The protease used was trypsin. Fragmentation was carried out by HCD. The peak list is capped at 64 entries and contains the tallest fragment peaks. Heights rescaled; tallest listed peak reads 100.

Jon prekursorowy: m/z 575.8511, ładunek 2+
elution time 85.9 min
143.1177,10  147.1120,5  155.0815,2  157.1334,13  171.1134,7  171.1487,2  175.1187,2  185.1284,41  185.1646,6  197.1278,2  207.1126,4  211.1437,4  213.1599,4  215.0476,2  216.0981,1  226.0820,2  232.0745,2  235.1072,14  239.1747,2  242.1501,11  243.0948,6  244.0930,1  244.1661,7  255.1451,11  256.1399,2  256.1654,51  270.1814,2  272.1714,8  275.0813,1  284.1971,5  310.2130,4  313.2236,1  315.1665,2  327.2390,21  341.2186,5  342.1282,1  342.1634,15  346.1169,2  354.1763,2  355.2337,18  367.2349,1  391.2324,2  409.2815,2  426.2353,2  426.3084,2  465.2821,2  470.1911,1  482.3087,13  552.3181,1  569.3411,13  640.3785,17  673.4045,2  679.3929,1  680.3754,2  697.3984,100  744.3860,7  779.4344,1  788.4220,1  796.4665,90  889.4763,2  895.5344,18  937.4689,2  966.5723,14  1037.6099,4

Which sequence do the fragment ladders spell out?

A precursor at m/z 575.8511 with charge 2+ means a neutral mass of 1149.688 Da.

Reading from the C-terminal end, the y series starts at water plus a proton (19.018):
y1 175.1187: +156.1009 = R
y2 272.1714: +97.0527 = P
y4 482.3087: +210.1373 = possibly L/I + P
y5 569.3411: +87.0324 = S
y6 640.3785: +71.0374 = A
y7 697.3984: +57.0199 = G
y8 796.4665: +99.0681 = V
y9 895.5344: +99.0679 = V
y10 966.5723: +71.0379 = A
y11 1037.6099: +71.0376 = A
Beyond the last y ion, up to the whole peptide (MH+): 113.09 = L/I

b ladder, read from the N-terminal end, beginning with a proton (1.007):
b2 185.1284: +184.1211 = possibly A + L/I
b3 256.1654: +71.0370 = A
b4 355.2337: +99.0683 = V

Combined: LAAVVGAS<210.1373>PR. These steps give only the mass of each gap. L is written for L/I.

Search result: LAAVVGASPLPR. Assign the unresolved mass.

PL accounts for the 210.1373 gap (calc. 210.137).
The peptide's calculated mass is 1149.687 Da.

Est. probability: 0.99
Assigned peaks:
143.1177: AV-CO internal
157.1334: a2+
171.1134: AV internal
175.1187: y1+
185.1284: b2+
211.1437: PL internal
216.0981: GAS internal
242.1501: AAV internal
255.1451: y2-NH3+
256.1654: b3+
270.1814: AVV internal
272.1714: y2+
315.1665: VGAS internal
327.2390: a4+
341.2186: AAVV internal
355.2337: b4+
465.2821: y4-NH3+
482.3087: y4+
552.3181: y5-NH3+
569.3411: y5+
640.3785: y6+
679.3929: y7-H2O+
680.3754: y7-NH3+
697.3984: y7+
779.4344: y8-NH3+
796.4665: y8+
895.5344: y9+
966.5723: y10+
1037.6099: y11+